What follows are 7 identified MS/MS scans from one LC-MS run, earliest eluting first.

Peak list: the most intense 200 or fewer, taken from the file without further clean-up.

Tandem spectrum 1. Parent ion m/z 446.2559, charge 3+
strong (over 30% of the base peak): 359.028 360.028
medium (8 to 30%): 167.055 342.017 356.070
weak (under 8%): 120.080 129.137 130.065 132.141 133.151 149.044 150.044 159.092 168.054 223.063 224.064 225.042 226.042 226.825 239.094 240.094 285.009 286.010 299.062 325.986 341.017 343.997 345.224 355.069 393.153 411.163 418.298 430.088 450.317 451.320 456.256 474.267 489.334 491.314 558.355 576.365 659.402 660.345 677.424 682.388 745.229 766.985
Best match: [TMTpro]-LASTWEGIR, probability 0.90
Precursor error: -0.9 ppm
Explained peaks:
345.224  y3
474.267  y4
418.298  b1
159.092  Imm-W
489.334  b2
660.345  y5
576.365  b3
558.355  b3-H2O
659.402  b4-H2O
456.256  y4-H2O
129.137  reporter ion
132.141  reporter ion
133.151  reporter ion

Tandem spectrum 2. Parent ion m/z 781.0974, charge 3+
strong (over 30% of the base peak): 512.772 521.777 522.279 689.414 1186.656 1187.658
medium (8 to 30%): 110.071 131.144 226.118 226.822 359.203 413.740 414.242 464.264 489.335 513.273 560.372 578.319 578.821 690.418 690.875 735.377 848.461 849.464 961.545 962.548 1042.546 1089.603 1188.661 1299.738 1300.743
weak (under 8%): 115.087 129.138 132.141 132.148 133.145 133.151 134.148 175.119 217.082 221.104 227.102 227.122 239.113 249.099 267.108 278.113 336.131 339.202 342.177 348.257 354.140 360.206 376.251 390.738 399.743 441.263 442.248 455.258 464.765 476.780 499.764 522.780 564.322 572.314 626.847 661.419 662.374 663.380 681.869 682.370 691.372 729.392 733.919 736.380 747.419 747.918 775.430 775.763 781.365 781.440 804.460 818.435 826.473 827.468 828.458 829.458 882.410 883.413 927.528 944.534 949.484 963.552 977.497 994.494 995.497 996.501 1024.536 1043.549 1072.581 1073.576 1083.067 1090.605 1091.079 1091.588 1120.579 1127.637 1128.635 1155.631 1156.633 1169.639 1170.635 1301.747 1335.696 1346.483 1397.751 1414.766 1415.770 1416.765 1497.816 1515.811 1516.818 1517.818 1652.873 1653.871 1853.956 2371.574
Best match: [TMTpro]-AIAEHTDLPQILYNVPSR, probability 0.99
Precursor error: -2.5 ppm
Explained peaks:
521.777  b7 2+
1186.656  y10
1187.658  y10 isotope
689.414  b4
522.279  b7 2+ isotope
512.772  b7-H2O 2+
413.740  b5 2+
848.461  y7
110.071  Imm-H
578.319  b8 2+
735.377  y6
513.273  b7-H2O 2+ isotope
961.545  y8
690.418  b4 isotope
464.264  b6 2+
560.372  b3
359.203  y3
226.118  PQ internal
1042.546  b7
489.335  b2
962.548  y8 isotope
1188.661  y10 2nd isotope
849.464  y7 isotope
414.242  b5 2+ isotope
578.821  b8 2+ isotope
690.875  b10 2+
1299.738  y11
1089.603  y9
131.144  reporter ion
1300.743  y11 isotope
1414.766  y12
133.145  reporter ion
376.251  b1
1415.770  y12 isotope
572.314  y5
132.148  reporter ion
339.202  LPQ internal
1090.605  y9 isotope
132.141  reporter ion
464.765  b6 2+ isotope
1516.818  y13 isotope
1515.811  y13
342.177  y3-NH3
522.780  b7 2+ 2nd isotope
354.140  HTD internal
455.258  b6-H2O 2+
736.380  y6 isotope
133.151  reporter ion
691.372  b10 2+ isotope
1043.549  b7 isotope
129.138  reporter ion
1155.631  b8
134.148  reporter ion
661.419  a4
681.869  b10-H2O 2+
826.473  b5
1072.581  y9-NH3
1073.576  y9-NH3 isotope
626.847  b9 2+
1169.639  y10-NH3
682.370  b10-H2O 2+ isotope
775.430  prec-NH3 3+
1156.633  b8 isotope
348.257  a1
175.119  y1
267.108  EH internal
1416.765  y12 2nd isotope
1127.637  a8
239.113  HT internal
1301.747  y11 2nd isotope
336.131  HTD-H2O internal
360.206  y3 isotope
775.763  prec-NH3 3+ isotope
1170.635  y10-NH3 isotope
729.392  PQILYN internal
747.419  b11 2+
963.552  y8 2nd isotope
1653.871  y14 isotope
217.082  TD internal
1024.536  b7-H2O
1517.818  y13 2nd isotope
1128.635  a8 isotope
227.122  PQ internal isotope
927.528  b6
1652.873  y14
221.104  HT-H2O internal
249.099  EH-H2O internal
278.113  YN internal
1397.751  y12-NH3
1497.816  y13-H2O

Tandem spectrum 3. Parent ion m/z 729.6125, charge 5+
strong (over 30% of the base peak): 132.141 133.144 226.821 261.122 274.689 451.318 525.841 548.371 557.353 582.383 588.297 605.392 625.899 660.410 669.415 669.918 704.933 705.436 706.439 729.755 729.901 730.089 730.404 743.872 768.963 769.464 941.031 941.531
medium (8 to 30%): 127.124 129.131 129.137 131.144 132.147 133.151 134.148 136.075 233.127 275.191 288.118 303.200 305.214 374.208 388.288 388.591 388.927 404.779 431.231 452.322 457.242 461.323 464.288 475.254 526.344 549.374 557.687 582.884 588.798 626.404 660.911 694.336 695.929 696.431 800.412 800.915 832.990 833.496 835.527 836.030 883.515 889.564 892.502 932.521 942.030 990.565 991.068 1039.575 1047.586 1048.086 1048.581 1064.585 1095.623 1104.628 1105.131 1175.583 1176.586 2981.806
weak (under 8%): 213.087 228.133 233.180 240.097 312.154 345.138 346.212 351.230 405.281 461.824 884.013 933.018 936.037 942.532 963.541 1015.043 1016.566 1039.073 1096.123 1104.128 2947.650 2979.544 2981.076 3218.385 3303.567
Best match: [TMTpro]-AK[TMTpro]IELSSAQQTDVNLPYITADATGPK[TMTpro], probability 0.99
Precursor error: -0.8 ppm
Explained peaks:
548.371  y2
605.392  y3
768.963  b9 2+
704.933  b8 2+
769.464  b9 2+ isotope
941.531  b12 2+ isotope
451.318  y1
525.841  b4 2+
669.415  b7 2+
274.689  y2 2+
660.410  b7-H2O 2+
706.439  y4
705.436  b8 2+ isotope
132.141  reporter ion
133.144  reporter ion
625.899  b6 2+
669.918  b7 2+ isotope
261.122  PY internal
941.031  b12 2+
582.383  b5 2+
549.374  y2 isotope
582.884  b5 2+ isotope
660.911  b7-H2O 2+ isotope
833.496  b10 2+ isotope
832.990  b10 2+
1047.586  b14 2+
626.404  b6 2+ isotope
131.144  reporter ion
695.929  b8-H2O 2+
132.147  reporter ion
696.431  b8-H2O 2+ isotope
1048.086  b14 2+ isotope
374.208  LPY internal
233.127  PY-CO internal
134.148  reporter ion
461.323  b3 2+
526.344  b4 2+ isotope
942.030  b12 2+ 2nd isotope
892.502  y6
133.151  reporter ion
1104.628  b15 2+ isotope
404.779  b2 2+
129.137  reporter ion
275.191  y2 2+ isotope
1039.575  b14-NH3 2+ isotope
991.068  b13 2+ isotope
883.515  b11 2+
129.131  reporter ion
1064.585  y8
1048.581  b14 2+ 2nd isotope
932.521  b12-NH3 2+
305.214  tag ion
136.075  Imm-Y
1105.131  b15 2+ 2nd isotope
475.254  PYIT internal
127.124  reporter ion
452.322  y1 isotope
1095.623  b15-NH3 2+
303.200  y3 2+
990.565  b13 2+
288.118  TAD internal
933.018  b12-NH3 2+ isotope
884.013  b11 2+ isotope
1096.123  b15-NH3 2+ isotope
1104.128  b15 2+
228.133  NL internal
461.824  b3 2+ isotope
345.138  QTD internal
963.541  y7
1039.073  b14-NH3 2+
405.281  b2 2+ isotope
942.532  b12 2+ 3rd isotope

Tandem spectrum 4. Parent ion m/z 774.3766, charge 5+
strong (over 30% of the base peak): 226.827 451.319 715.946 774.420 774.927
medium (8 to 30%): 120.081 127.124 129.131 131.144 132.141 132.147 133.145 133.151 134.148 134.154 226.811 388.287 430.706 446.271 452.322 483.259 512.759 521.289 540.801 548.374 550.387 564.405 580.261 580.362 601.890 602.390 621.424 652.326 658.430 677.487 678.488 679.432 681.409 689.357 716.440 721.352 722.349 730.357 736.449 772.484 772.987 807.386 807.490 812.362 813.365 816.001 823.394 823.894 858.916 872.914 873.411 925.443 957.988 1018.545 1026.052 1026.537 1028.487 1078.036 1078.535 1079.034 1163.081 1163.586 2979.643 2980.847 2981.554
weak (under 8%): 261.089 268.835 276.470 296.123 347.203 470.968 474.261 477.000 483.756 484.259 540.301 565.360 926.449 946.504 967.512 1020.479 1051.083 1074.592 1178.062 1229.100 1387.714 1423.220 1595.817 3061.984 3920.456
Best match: [TMTpro]-SEMC[Carbamidomethyl]LVMEQMGLVVEAHHHEVATAGQNEVATR, probability 0.90
Precursor error: -0.8 ppm
Explained peaks:
133.145  reporter ion
131.144  reporter ion
134.148  reporter ion
133.151  reporter ion
132.141  reporter ion
812.362  b4
132.147  reporter ion
652.326  b3
925.443  b5
1078.535  y20 2+ isotope
127.124  reporter ion
134.154  reporter ion
446.271  y4
1163.586  y22 2+ isotope
689.357  y6
129.131  reporter ion
813.365  b4 isotope
1078.036  y20 2+
521.289  b2
1079.034  y20 2+ 2nd isotope
1163.081  y22 2+
926.449  b5 isotope
347.203  y3

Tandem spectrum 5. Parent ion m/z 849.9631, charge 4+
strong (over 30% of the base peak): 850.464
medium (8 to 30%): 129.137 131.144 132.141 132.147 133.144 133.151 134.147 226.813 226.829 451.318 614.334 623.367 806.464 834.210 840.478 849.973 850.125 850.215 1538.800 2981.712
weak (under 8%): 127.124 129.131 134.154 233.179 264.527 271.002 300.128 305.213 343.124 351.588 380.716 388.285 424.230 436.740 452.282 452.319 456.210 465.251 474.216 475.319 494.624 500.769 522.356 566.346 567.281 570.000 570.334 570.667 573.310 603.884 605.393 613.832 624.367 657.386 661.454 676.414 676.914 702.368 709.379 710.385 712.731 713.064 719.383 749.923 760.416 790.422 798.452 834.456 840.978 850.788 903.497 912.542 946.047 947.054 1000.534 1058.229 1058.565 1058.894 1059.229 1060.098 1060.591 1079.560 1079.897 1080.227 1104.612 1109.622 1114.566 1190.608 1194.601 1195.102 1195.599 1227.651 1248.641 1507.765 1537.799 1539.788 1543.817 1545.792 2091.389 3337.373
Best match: [TMTpro]-GIEDALTADGK[TMTpro]PLLDVWM[Oxidation]SHGDK[TMTpro], probability 0.99
Precursor error: +0.5 ppm
Explained peaks:
131.144  reporter ion
132.147  reporter ion
134.147  reporter ion
133.144  reporter ion
133.151  reporter ion
132.141  reporter ion
451.318  y1
840.478  b11 2+
129.137  reporter ion
623.367  y3
840.978  b11 2+ isotope
903.497  b6
134.154  reporter ion
790.422  b5
719.383  b4
127.124  reporter ion
624.367  y3 isotope
129.131  reporter ion
305.213  tag ion
1190.608  b9
380.716  y4 2+
760.416  y4
566.346  y2
573.310  y12 3+
424.230  y5 2+
475.319  b2
1507.765  y10
452.319  y1 isotope

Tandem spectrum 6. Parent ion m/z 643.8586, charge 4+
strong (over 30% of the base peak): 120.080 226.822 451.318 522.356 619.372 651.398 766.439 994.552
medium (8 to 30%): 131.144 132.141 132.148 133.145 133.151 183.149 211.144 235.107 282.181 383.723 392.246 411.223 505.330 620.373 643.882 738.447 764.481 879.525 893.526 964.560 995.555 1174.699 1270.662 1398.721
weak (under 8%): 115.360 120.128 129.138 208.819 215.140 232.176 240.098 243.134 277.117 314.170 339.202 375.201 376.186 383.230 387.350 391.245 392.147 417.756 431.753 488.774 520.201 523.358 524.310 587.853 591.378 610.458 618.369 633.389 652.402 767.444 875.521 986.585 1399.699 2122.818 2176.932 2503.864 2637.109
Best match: [TMTpro]-SLNFLDFEQPIAELEAK[TMTpro], probability 0.99
Precursor error: -1.1 ppm
Explained peaks:
619.372  b3
522.356  y2
451.318  y1
766.439  b4
120.080  Imm-F
651.398  y3
994.552  b6
505.330  b2
131.144  reporter ion
764.481  y4
183.149  PI-CO internal
282.181  PIA internal
879.525  b5
132.148  reporter ion
964.560  y6
738.447  a4
133.145  reporter ion
411.223  PIAE internal
893.526  y5
211.144  PI internal
1270.662  b8
1398.721  b9
392.246  b1
620.373  b3 isotope
132.141  reporter ion
133.151  reporter ion
995.555  b6 isotope
1174.699  y8
591.378  a3
520.201  DFEQ internal
392.147  DFE internal
376.186  FLD internal
767.444  b4 isotope
243.134  EL internal
587.853  y8 2+
215.140  EL-CO internal
314.170  IAE internal
633.389  y3-H2O
375.201  LNF internal
129.138  reporter ion
277.117  FE internal
875.521  y5-H2O
339.202  QPI internal
652.402  y3 isotope
523.358  y2 isotope
524.310  PIAEL internal

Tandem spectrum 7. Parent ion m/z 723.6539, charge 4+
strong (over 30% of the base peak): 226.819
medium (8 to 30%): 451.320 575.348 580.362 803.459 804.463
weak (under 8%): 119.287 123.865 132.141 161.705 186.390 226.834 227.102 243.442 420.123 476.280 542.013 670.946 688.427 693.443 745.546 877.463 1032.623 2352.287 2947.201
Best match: [TMTpro]-GNVIDPLDM[Oxidation]VDGISLPELLEK[TMTpro], probability 0.90
Precursor error: +0.2 ppm
Explained peaks:
803.459  b5
804.463  b5 isotope
580.362  y2
575.348  b3
451.320  y1
693.443  y3
688.427  b4
1032.623  y6
476.280  b2
132.141  reporter ion

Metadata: The enzyme used for digestion was trypsin. The mass spectrometer was Orbitrap Fusion Lumos.